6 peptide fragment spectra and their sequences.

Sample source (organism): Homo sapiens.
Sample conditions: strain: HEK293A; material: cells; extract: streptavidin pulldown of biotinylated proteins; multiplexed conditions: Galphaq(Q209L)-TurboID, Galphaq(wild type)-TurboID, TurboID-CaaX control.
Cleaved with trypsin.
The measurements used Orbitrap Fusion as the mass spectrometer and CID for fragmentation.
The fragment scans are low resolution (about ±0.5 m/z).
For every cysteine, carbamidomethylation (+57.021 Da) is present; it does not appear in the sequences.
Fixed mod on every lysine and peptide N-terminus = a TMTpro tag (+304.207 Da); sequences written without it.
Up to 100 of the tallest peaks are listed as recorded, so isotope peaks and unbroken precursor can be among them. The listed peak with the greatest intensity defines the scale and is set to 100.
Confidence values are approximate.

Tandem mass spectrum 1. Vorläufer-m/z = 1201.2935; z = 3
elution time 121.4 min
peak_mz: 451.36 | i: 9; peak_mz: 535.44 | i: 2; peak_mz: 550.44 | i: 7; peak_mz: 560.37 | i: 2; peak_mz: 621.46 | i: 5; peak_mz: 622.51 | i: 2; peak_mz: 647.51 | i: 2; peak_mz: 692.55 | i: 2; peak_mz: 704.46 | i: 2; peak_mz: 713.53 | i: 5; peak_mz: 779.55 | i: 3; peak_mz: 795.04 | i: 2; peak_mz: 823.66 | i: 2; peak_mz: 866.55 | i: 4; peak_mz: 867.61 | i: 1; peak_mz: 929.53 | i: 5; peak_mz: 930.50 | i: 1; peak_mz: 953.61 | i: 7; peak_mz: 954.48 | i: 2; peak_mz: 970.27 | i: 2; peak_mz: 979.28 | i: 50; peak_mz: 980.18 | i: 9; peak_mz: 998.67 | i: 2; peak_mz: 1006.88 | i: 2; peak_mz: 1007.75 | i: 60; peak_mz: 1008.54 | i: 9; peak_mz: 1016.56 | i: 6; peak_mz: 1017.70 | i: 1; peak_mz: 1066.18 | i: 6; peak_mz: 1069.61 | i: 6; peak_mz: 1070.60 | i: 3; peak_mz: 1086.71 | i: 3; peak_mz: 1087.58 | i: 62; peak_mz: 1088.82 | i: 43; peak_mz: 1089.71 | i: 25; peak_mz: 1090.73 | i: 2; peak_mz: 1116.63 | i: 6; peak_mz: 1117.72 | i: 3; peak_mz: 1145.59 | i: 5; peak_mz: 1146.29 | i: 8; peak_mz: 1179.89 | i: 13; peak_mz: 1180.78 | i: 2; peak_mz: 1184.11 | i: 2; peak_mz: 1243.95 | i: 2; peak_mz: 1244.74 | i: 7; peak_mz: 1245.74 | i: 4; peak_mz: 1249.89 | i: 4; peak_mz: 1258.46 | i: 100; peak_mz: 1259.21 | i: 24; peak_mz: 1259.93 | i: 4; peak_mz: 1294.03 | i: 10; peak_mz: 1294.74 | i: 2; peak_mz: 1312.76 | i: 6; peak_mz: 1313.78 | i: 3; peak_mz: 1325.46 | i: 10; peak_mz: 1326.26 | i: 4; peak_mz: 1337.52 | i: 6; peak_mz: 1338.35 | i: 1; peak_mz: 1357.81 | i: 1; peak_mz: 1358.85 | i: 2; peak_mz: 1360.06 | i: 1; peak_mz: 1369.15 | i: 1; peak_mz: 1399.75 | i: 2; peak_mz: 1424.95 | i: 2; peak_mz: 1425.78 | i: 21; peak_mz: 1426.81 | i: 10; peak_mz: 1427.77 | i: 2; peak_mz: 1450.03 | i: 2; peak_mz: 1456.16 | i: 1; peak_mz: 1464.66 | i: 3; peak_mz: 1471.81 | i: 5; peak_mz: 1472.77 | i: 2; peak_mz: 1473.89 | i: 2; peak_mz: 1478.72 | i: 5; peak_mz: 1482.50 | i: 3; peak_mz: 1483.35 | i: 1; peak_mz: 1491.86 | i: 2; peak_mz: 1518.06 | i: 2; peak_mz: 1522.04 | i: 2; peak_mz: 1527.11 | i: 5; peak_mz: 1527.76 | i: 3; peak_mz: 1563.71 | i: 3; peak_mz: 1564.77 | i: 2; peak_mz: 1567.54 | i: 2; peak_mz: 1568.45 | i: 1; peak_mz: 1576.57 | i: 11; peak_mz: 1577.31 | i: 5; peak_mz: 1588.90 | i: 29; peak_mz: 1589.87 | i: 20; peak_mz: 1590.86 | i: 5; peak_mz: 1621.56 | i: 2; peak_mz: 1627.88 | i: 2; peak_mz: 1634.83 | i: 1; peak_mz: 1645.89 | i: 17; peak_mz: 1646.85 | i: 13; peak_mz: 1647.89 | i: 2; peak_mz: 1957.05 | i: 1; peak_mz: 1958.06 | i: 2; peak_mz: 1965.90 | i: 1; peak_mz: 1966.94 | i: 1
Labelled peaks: 451.36 y1 | 550.44 y2 | 621.46 y3 | 692.55 y4 | 779.55 y5 | 866.55 y6 | 953.61 y7 | 1116.63 y8 | 1244.74 y9 | 1471.81 y11 | 1957.05 y15 | 979.28 y15++ | 1007.75 y16++ | 1145.59 y18++ | 1258.46 y20++ | 1294.03 y21++ | 1337.52 y22++ | 1522.04 y26++ | 647.51 b4 | 929.53 b7 | 1016.56 b8 | 1087.58 b9 | 1312.76 b11 | 1425.78 b12 | 1588.90 b13 | 1645.89 b14 | 1066.18 b18++ | 1179.89 b20++ | 1325.46 b22++ | 1576.57 b28++ | 1069.61 b9-H2O | 622.51 y3 iso1 | 867.61 y6 iso1 | 930.50 b7 iso1 | 954.48 y7 iso1 | 1017.70 b8 iso1 | 1117.72 y8 iso1 | 1245.74 y9 iso1 | 1313.78 b11 iso1 | 1426.81 b12 iso1 | 1472.77 y11 iso1 | 1589.87 b13 iso1 | 1646.85 b14 iso1
Candidates:
- GPTSGPQSAPQIYGPPQYNIQYSSSAAVK (prob. 99%)

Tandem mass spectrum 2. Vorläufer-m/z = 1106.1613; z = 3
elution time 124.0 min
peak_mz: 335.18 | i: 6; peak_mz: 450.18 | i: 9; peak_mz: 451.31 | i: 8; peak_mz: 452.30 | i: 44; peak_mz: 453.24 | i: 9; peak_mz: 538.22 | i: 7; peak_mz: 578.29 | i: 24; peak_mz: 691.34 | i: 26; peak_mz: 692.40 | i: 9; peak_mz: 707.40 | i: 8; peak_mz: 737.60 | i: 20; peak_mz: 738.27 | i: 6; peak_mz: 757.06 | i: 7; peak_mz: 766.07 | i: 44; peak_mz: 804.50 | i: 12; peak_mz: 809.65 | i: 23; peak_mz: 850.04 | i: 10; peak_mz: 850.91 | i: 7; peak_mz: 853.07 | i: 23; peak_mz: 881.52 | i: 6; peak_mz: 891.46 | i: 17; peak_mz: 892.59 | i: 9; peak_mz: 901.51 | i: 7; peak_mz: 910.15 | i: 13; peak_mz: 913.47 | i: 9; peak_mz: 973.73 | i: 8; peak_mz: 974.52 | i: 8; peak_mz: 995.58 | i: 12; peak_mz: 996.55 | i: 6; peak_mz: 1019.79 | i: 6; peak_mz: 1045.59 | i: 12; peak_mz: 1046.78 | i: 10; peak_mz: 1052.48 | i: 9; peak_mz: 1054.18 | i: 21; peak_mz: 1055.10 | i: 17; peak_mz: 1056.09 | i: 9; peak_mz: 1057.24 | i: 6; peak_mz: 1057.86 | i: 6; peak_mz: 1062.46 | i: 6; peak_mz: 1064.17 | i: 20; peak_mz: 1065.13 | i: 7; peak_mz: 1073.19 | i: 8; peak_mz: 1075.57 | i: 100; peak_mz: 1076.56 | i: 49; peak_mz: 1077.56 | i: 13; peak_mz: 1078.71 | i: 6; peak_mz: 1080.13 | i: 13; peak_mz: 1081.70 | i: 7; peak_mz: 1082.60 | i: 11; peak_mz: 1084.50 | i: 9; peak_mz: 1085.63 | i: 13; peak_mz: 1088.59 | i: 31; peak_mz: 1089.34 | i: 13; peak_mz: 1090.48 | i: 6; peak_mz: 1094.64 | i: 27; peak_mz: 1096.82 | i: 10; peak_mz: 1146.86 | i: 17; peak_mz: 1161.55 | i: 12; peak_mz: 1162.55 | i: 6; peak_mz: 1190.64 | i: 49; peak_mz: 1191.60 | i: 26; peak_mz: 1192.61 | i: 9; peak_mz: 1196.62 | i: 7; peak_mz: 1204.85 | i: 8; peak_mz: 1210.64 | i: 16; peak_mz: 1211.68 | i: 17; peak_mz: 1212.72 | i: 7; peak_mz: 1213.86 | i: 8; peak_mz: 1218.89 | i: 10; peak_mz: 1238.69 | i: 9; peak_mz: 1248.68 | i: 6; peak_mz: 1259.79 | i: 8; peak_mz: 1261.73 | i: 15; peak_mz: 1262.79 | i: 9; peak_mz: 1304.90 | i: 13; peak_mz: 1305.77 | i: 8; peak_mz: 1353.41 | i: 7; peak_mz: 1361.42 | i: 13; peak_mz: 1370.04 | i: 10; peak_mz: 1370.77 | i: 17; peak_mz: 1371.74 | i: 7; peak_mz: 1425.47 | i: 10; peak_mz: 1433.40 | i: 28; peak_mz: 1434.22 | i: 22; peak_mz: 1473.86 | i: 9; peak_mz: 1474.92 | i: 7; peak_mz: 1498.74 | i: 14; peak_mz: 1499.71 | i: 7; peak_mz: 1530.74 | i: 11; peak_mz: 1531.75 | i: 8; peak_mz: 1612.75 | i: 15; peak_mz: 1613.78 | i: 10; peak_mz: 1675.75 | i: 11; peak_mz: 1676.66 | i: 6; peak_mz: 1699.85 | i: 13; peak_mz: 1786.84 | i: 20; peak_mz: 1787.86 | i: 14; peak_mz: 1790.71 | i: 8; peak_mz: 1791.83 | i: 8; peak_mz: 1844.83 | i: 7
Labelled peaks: 335.18 y2 | 450.18 y3 | 578.29 y4 | 691.34 y5 | 804.50 y6 | 891.46 y7 | 1075.57 y9 | 538.22 y9++ | 1190.64 y10 | 1261.73 y11 | 737.60 y13++ | 1530.74 y14 | 766.07 y14++ | 809.65 y15++ | 853.07 y16++ | 910.15 y17++ | 1054.18 y19++ | 1218.89 y22++ | 1433.40 y27++ | 452.30 b1 | 707.40 b4 | 881.52 b6 | 995.58 b7 | 1210.64 b9 | 1370.77 b10 | 1498.74 b11 | 1612.75 b12 | 1699.85 b13 | 1786.84 b14 | 1064.17 b18++ | 1213.86 b21++ | 1370.04 b24++ | 757.06 y14-H2O++ | 913.47 b15-H2O++ | 453.24 b1 iso1 | 692.40 y5 iso1 | 892.59 y7 iso1 | 996.55 b7 iso1 | 1076.56 y9 iso1 | 1191.60 y10 iso1 | 1262.79 y11 iso1 | 1371.74 b10 iso1 | 1499.71 b11 iso1 | 1531.75 y14 iso1 | 1613.78 b12 iso1 | 1787.86 b14 iso1
Candidates:
- FPGTSSNTNCQNSSGPDADPSSLLQDCR (prob. 99%)

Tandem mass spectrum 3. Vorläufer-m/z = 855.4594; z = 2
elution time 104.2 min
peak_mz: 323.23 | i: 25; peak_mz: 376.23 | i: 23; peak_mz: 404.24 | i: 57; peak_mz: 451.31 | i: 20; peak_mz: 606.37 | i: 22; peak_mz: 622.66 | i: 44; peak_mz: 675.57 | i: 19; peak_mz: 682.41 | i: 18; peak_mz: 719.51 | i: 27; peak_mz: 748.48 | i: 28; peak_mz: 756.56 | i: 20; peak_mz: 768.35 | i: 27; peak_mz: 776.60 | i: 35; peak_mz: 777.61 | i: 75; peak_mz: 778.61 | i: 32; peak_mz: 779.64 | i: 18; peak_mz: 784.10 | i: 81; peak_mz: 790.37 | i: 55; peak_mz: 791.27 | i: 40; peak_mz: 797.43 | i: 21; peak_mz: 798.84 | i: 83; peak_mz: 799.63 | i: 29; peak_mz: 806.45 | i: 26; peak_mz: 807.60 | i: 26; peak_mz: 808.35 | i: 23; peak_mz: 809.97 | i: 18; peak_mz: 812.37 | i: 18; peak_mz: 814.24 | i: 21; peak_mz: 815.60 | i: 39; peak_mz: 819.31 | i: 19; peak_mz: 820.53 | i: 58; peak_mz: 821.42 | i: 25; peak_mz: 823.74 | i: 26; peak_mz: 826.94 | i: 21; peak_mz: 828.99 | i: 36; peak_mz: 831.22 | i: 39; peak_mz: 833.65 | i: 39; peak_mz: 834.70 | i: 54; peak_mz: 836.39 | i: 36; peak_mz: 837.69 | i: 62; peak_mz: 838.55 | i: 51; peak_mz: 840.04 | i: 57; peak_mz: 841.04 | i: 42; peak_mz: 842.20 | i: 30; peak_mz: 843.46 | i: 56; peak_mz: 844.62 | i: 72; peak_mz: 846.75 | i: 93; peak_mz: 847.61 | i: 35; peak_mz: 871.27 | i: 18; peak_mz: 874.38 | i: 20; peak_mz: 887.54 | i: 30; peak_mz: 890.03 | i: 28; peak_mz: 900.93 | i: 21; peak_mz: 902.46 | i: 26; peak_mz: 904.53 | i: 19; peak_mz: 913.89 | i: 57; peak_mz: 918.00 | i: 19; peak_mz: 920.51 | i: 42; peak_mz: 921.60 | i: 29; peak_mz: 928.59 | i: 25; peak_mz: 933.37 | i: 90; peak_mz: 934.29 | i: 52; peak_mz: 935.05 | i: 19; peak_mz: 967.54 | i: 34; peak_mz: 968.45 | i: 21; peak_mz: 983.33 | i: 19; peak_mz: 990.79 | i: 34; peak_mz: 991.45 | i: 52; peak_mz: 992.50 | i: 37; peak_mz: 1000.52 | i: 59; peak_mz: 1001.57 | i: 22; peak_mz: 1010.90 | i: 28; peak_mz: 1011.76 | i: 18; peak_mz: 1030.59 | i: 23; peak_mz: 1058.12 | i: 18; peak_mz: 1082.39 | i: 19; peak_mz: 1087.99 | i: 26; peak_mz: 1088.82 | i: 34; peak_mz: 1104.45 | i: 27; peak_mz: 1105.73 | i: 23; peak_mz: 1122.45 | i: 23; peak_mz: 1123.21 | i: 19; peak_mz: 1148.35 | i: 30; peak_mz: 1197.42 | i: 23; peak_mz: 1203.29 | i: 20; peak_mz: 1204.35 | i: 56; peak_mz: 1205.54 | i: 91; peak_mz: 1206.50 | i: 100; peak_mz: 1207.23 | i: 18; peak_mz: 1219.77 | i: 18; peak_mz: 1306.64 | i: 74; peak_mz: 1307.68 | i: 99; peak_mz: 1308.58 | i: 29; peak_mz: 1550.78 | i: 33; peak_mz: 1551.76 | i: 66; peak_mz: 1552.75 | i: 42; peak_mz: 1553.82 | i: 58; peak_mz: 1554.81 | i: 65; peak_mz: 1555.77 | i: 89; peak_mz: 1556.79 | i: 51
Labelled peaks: 790.37 y8 | 904.53 y9 | 991.45 y10 | 1104.45 y11 | 1205.54 y12 | 1306.64 y13 | 404.24 b1 | 606.37 b3 | 719.51 b4 | 806.45 b5 | 920.51 b6 | 1219.77 b9 | 902.46 b6-H2O | 376.23 a1 | 846.75 parent-H2O++ | 921.60 b6 iso1 | 992.50 y10 iso1
Candidates:
- VTTLSNPMAASASR (prob. 99%)

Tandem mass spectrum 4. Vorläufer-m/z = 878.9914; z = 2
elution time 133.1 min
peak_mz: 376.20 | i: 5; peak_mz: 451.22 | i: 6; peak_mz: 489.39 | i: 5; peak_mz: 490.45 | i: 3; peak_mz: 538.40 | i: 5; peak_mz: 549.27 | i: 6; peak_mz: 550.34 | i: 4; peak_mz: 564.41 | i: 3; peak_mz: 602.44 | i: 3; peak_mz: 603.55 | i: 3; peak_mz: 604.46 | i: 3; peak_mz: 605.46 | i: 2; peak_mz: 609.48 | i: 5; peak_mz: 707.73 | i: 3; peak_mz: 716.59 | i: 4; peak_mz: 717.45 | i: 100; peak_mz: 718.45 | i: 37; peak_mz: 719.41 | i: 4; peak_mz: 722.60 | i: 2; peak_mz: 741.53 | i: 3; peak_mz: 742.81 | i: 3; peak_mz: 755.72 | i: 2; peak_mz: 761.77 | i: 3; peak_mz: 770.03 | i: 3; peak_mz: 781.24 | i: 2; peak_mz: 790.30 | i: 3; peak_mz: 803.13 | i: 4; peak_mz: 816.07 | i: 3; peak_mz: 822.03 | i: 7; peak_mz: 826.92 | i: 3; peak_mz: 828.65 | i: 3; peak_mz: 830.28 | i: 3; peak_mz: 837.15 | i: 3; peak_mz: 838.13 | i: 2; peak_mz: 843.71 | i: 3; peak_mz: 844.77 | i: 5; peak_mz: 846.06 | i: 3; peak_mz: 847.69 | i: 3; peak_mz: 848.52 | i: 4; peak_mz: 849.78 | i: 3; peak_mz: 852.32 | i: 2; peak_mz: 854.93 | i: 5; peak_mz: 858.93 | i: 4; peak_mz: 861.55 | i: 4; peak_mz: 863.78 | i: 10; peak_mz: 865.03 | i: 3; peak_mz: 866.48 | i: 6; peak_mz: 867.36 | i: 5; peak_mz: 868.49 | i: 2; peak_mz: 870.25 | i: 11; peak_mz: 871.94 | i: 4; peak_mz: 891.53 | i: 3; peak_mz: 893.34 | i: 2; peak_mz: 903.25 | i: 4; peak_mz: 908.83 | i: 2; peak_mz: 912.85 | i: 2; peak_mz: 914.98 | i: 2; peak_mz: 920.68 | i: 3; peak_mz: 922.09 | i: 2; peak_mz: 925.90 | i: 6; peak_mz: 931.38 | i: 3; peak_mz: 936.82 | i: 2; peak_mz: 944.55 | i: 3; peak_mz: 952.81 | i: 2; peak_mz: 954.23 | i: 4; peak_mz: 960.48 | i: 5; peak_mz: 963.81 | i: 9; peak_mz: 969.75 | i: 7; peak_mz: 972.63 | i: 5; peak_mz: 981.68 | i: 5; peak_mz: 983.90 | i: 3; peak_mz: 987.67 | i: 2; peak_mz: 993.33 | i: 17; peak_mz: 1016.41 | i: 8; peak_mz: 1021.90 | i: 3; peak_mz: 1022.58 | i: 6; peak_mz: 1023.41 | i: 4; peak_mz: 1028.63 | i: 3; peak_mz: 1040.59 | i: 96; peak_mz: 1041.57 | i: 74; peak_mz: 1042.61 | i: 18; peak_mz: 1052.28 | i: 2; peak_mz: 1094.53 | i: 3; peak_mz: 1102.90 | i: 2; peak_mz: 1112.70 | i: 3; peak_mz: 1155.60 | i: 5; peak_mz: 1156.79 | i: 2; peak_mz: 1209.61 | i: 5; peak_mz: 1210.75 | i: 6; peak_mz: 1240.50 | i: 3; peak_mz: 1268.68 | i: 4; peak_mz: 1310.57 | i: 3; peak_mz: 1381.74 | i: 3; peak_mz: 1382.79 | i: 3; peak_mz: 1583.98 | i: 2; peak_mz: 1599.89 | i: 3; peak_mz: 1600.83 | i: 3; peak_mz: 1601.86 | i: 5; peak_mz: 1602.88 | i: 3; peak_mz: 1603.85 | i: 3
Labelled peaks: 1040.59 y9 | 1155.60 y10 | 1268.68 y11 | 1381.74 y12 | 376.20 b1 | 489.39 b2 | 602.44 b3 | 717.45 b4 | 1022.58 y9-H2O | 870.25 parent-H2O++ | 718.45 b4 iso1 | 1023.41 y9-H2O iso1 | 1041.57 y9 iso1 | 1156.79 y10 iso1 | 1382.79 y12 iso1
Candidates:
- ALLDPPLELNSDR (prob. 95%)

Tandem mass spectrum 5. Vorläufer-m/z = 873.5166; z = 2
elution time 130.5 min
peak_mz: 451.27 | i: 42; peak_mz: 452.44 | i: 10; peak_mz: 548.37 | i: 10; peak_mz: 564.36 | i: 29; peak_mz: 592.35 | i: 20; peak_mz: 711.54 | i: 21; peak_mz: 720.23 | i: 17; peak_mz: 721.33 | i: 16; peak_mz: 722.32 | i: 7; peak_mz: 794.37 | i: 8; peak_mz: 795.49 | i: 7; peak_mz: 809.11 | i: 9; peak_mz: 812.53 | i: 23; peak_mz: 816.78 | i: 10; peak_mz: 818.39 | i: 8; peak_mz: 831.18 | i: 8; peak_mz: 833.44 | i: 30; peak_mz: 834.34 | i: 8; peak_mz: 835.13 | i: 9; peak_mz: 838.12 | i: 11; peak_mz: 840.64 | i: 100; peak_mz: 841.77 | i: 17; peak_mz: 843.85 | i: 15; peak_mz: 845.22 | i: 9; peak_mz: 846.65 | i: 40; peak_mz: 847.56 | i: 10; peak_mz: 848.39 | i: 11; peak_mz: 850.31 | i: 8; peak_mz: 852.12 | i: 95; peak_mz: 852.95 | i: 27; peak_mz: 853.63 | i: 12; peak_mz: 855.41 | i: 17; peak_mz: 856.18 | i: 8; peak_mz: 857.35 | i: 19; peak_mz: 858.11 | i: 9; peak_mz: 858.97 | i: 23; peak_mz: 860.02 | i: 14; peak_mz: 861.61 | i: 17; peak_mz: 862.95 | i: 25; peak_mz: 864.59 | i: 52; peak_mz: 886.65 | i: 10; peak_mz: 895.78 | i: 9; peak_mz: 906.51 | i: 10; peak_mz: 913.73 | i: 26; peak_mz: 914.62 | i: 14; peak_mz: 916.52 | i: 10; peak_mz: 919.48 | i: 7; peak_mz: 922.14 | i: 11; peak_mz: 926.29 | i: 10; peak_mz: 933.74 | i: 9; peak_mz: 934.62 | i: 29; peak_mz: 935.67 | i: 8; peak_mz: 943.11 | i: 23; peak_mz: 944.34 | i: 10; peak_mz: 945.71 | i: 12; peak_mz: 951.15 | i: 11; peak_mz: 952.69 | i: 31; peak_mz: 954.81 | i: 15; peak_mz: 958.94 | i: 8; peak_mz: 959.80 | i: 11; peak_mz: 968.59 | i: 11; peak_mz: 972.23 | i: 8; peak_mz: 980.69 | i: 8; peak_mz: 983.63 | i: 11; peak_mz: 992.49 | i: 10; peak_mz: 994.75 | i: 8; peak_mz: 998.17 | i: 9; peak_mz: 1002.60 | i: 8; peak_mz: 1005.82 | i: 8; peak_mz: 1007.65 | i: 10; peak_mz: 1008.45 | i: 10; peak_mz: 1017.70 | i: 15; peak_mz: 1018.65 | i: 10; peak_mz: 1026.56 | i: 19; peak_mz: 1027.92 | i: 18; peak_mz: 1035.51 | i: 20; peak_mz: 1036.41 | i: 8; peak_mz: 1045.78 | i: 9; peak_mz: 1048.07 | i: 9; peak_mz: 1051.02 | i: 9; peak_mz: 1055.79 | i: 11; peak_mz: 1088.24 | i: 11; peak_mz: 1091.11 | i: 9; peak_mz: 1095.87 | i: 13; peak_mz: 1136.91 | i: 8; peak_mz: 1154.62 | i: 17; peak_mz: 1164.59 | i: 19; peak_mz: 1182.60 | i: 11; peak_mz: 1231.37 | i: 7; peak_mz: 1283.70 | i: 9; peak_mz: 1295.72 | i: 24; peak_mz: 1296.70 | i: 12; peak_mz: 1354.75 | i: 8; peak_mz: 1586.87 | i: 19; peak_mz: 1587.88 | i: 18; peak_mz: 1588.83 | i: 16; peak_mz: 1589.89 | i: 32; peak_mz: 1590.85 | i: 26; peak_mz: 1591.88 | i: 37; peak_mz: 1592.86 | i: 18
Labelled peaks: 451.27 y1 | 711.54 y3 | 812.53 y4 | 1026.56 y6 | 1154.62 y7 | 1283.70 y8 | 1354.75 y9 | 592.35 b3 | 833.44 b5 | 934.62 b6 | 1035.51 b7 | 1182.60 b8 | 1295.72 b9 | 794.37 y4-H2O | 916.52 b6-H2O | 1164.59 b8-H2O | 564.36 y2 or a3 | 864.59 parent-H2O++ | 452.44 y1 iso1 | 834.34 b5 iso1 | 935.67 b6 iso1 | 1036.41 b7 iso1 | 1296.70 b9 iso1
Candidates:
- SAEQLTTFLK (prob. 99%)

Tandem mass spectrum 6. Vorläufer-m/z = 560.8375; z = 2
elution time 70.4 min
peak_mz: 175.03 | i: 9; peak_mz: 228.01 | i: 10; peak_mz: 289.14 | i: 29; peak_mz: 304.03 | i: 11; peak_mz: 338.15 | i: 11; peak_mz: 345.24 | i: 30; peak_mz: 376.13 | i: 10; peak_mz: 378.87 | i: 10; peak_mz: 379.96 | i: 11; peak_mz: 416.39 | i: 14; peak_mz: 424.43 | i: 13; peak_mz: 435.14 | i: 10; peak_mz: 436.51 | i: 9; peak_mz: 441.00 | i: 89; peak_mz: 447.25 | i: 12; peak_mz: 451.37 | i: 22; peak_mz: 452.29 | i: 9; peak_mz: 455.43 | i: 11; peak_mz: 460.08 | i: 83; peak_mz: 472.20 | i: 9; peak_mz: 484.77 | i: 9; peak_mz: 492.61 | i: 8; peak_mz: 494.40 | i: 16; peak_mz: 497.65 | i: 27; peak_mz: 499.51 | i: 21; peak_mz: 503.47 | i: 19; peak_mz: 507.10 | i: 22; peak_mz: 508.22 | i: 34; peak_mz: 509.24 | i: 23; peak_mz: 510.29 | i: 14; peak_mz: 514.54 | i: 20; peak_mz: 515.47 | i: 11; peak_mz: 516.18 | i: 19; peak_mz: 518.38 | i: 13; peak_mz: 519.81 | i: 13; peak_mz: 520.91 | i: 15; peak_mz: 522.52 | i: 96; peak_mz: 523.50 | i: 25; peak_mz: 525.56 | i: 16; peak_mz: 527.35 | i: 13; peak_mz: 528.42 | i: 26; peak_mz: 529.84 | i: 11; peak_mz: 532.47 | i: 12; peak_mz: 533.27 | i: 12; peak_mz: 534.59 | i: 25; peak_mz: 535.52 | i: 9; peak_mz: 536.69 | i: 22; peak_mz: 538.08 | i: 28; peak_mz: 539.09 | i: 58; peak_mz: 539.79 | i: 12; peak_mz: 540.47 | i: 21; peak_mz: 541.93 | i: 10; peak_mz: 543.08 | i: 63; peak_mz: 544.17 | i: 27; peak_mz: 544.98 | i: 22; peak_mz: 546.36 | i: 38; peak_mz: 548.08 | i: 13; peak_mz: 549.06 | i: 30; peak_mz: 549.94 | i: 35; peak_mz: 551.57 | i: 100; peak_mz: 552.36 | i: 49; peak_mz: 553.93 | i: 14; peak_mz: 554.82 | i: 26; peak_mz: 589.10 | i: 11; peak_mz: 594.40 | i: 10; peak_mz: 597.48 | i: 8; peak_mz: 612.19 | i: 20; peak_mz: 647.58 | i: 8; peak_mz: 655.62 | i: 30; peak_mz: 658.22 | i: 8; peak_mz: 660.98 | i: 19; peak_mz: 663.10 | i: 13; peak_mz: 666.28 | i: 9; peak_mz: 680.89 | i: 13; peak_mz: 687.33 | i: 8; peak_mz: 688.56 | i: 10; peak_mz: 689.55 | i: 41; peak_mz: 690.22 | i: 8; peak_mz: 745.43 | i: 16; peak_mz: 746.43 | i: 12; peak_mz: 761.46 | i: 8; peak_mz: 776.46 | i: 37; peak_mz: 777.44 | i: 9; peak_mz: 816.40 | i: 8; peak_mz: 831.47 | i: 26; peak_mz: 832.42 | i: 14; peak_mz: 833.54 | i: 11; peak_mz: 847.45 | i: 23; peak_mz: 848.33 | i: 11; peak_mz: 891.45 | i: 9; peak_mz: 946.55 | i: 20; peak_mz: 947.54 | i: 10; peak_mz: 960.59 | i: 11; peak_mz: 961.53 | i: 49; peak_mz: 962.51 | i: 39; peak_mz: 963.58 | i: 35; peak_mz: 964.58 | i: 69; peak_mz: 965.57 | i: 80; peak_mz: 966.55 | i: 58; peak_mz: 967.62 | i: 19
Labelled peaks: 175.03 y1 | 345.24 y3 | 745.43 y7 | 376.13 b1 | 447.25 b2 | 546.36 b3 | 647.58 b4 | 776.46 b5 | 847.45 b6 | 946.55 b7 | 528.42 b3-H2O | 518.38 a3 | 551.57 parent-H2O++ | 777.44 b5 iso1 | 848.33 b6 iso1 | 947.54 b7 iso1
Candidates:
- AAVTEAVR (prob. 90%)